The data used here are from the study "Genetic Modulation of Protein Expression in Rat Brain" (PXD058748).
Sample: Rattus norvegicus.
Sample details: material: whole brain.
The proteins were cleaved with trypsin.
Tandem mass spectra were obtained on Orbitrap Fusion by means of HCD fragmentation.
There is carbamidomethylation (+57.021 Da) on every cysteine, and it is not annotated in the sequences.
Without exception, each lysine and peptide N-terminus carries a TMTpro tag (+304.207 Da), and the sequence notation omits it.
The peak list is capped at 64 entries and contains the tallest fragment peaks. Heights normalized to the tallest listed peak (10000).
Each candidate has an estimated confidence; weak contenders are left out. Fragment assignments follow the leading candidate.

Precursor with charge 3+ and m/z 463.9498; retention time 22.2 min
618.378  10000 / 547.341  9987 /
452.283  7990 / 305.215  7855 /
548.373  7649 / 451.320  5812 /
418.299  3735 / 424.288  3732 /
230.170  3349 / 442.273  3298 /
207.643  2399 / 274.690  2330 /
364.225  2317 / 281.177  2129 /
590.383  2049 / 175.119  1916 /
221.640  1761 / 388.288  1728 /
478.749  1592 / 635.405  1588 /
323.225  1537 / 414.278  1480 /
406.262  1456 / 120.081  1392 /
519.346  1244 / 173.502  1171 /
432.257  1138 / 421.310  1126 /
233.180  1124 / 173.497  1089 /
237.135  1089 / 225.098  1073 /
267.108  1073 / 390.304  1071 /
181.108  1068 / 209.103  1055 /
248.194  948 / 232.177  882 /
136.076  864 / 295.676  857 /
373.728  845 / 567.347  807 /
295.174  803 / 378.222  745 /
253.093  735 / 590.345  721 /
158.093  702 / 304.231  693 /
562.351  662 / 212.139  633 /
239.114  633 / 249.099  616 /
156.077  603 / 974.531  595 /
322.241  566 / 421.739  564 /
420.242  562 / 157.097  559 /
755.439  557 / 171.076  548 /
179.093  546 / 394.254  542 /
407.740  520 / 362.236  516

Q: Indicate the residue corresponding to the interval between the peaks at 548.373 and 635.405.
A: The gap comes to 87.032. The residue that fits is serine (S), residue mass 87.032.

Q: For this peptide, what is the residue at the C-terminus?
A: Lysine [K].

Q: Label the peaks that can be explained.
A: 274.690 y2++ | 305.215 cleaved tag | 378.222 b4++ | 390.304 a1 | 418.299 b1 | 421.739 b5++ | 451.320 y1 | 519.346 a2 | 547.341 b2 | 548.373 y2 | 590.383 a3 | 618.378 b3 | 635.405 y3 | 755.439 b4

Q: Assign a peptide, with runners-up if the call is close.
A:
* LEAHSPK - 0.98

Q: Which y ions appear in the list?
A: y1, y2 and y3.